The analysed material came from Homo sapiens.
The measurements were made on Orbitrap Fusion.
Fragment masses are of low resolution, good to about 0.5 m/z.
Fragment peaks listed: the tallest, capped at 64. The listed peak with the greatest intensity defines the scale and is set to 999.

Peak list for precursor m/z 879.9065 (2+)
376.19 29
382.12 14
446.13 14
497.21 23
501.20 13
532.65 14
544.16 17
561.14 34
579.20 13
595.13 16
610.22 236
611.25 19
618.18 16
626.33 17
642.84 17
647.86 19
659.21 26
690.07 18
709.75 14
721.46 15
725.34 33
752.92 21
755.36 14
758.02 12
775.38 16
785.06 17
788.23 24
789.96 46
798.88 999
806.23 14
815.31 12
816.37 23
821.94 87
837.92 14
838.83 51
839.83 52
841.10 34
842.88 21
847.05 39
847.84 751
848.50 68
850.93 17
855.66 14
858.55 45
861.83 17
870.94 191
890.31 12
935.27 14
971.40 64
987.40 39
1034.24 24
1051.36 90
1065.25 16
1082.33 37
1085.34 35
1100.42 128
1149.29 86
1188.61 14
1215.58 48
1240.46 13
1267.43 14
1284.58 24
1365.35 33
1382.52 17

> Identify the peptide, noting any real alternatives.
[TMT6plex]-M[Oxidation]S[Phospho]DEFVDSFK[TMT6plex]
How sure: confident, 99%

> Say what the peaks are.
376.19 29 y(1)+
382.12 14 unknown
446.13 14 b(2)-H3PO4+
497.21 23 unknown
501.20 13 unknown
532.65 14 unknown
544.16 17 unknown
561.14 34 b(3)-H3PO4+
579.20 13 unknown
595.13 16 unknown
610.22 236 y(3)+
611.25 19 y(3)+ M+1
618.18 16 unknown
626.33 17 unknown
642.84 17 unknown
647.86 19 unknown
659.21 26 b(3)+
690.07 18 unknown
709.75 14 unknown
721.46 15 unknown
725.34 33 y(4)+
752.92 21 unknown
755.36 14 unknown
758.02 12 unknown
775.38 16 unknown
785.06 17 unknown
788.23 24 b(4)+
789.96 46 unknown
798.88 999 unknown
806.23 14 unknown
815.31 12 unknown
816.37 23 unknown
821.94 87 unknown
837.92 14 unknown
838.83 51 unknown
839.83 52 unknown
841.10 34 unknown
842.88 21 unknown
847.05 39 unknown
847.84 751 unknown
848.50 68 unknown
850.93 17 unknown
855.66 14 unknown
858.55 45 unknown
861.83 17 unknown
870.94 191 precursor-H2O++
890.31 12 unknown
935.27 14 unknown
971.40 64 y(6)+
987.40 39 unknown
1034.24 24 b(6)+
1051.36 90 b(7)-H3PO4+
1065.25 16 unknown
1082.33 37 y(7)-H2O+
1085.34 35 unknown
1100.42 128 y(7)+
1149.29 86 b(7)+
1188.61 14 unknown
1215.58 48 y(8)+
1240.46 13 unknown
1267.43 14 unknown
1284.58 24 y(9)-H3PO4+
1365.35 33 unknown
1382.52 17 unknown

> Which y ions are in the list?
y1, y3, y4, y6, y7 and y8.

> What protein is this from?
Bcl2-associated agonist of cell death (BAD, Q92934), residues 117 to 126.

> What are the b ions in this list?
b3, b4, b6 and b7.